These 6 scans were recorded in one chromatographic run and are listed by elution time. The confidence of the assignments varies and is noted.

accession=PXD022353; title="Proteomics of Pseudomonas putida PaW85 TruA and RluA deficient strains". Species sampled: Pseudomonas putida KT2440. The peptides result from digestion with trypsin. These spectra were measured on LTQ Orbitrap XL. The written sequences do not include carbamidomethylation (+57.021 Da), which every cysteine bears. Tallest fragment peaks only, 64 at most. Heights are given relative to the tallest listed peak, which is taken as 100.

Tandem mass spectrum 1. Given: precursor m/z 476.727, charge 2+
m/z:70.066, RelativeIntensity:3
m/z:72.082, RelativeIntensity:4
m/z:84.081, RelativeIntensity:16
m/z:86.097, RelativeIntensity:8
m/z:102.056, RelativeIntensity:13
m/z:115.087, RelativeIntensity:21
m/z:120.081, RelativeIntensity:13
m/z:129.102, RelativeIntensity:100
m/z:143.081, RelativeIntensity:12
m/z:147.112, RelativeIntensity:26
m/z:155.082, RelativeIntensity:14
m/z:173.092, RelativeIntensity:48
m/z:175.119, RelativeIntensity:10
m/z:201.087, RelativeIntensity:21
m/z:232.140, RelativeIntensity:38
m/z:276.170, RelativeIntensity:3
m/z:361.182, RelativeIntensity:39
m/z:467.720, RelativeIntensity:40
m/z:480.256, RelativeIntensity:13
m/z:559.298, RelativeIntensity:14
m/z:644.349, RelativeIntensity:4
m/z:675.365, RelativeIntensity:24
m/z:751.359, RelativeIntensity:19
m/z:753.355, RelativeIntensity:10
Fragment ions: no ion series assigned
Likeliest peptide: unknown

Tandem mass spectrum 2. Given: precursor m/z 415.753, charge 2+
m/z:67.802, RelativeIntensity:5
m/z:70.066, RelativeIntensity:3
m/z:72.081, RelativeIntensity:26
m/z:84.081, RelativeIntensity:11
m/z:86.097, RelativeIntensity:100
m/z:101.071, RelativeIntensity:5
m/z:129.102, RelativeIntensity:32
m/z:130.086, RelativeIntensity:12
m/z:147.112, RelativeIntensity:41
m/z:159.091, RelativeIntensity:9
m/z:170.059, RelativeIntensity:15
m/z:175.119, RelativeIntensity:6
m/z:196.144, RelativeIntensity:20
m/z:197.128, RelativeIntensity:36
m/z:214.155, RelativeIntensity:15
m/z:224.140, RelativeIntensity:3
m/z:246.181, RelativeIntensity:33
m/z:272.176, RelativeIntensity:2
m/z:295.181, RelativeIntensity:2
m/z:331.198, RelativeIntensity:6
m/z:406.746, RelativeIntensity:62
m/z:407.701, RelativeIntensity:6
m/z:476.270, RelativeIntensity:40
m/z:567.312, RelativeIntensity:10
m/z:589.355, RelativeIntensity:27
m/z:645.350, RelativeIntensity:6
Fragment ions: 147.112 y1 +K; 246.181 y2 +V; 476.270 y4 +TE; 589.355 y5 +I; 295.181 y5^2+; 129.102 y1-18; 130.086 y1-17; 224.140 b2-18; 567.312 b5-18; 101.071 a1; 214.155 a2; 406.746 precursor-18^2+; 72.081 Imm-V; 84.081 Imm-K-17; 86.097 Imm-L/I
Likeliest peptide: QIITEVK, 75%

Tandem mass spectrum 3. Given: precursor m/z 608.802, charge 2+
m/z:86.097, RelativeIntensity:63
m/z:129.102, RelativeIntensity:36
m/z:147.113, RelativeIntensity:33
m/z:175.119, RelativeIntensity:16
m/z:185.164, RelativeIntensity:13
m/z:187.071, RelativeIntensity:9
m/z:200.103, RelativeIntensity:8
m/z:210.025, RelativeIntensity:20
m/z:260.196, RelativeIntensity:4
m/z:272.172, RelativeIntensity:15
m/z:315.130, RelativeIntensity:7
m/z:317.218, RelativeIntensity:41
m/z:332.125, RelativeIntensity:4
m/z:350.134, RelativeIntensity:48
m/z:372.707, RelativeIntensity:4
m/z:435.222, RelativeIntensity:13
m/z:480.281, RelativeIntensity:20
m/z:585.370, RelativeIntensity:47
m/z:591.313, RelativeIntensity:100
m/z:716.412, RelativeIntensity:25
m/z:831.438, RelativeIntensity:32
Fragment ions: 175.119 y1 +R; 585.370 y5; 716.412 y6 +M; 831.438 y7 +D; 187.071 b2 +AD; 315.130 internal-DAQ; 86.097 Imm-L/I
Likeliest peptide: ADAQDMPLTVR, 95%

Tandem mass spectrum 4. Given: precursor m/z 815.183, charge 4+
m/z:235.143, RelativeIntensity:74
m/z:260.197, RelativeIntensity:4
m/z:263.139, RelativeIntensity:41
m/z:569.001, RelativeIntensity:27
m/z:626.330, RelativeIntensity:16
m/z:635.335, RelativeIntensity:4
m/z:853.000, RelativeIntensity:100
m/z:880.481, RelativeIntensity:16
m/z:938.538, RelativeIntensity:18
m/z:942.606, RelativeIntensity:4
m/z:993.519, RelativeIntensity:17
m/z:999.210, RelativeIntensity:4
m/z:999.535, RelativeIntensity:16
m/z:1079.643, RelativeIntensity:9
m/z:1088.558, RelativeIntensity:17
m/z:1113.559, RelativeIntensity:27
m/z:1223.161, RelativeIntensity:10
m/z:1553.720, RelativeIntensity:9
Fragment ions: 260.197 y2 +LK; 942.606 y9; 1079.643 y10 +H; 853.000 y16^2+; 569.001 y16^3+; 938.538 y18^2+ +GN; 999.210 y28^3+; 263.139 b2 +VY; 1553.720 b14; 235.143 a2
Likeliest peptide: VYLEAHTPLDDQGNPSVVDKHTAVINALLK, 60%

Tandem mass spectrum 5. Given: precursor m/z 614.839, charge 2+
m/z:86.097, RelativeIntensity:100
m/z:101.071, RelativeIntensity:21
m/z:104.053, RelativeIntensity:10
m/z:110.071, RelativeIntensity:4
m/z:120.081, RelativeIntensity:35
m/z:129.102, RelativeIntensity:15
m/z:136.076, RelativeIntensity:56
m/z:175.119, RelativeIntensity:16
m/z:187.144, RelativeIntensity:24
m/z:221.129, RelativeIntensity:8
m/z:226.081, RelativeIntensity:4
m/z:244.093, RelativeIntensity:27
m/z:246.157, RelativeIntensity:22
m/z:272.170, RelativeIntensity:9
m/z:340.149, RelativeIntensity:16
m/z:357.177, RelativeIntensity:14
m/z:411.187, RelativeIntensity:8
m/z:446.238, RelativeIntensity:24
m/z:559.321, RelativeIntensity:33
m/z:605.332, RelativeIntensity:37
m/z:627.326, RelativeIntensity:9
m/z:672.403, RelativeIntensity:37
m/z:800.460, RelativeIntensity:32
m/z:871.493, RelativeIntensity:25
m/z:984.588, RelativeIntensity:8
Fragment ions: 175.119 y1 +R; 246.157 y2 +A; 446.238 y4 +AE; 559.321 y5 +I; 672.403 y6 +L; 800.460 y7 +Q; 871.493 y8 +A; 984.588 y9 +L; 244.093 b2 +QD; 357.177 b3 +L; 226.081 b2-18; 340.149 b3-17; 411.187 b4-17; 101.071 a1; 605.332 precursor-18^2+; 86.097 Imm-L/I
Likeliest peptide: QDLAQLIAEAR via the M+1 peak, 90%

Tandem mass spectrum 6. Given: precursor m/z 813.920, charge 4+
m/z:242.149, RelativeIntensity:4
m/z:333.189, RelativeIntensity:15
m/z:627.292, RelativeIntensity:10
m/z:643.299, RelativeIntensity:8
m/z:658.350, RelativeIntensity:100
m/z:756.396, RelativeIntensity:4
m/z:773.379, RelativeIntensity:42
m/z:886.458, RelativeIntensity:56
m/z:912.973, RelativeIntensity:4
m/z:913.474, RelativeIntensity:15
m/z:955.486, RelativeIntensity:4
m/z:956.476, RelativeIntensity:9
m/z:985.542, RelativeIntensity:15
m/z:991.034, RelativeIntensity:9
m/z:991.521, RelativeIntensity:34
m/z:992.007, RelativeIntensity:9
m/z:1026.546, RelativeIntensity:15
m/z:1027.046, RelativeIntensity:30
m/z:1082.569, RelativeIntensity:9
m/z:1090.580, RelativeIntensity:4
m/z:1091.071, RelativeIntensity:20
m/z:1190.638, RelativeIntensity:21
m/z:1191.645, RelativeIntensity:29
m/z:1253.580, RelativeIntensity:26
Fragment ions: no ion series assigned
Likeliest peptide: not identified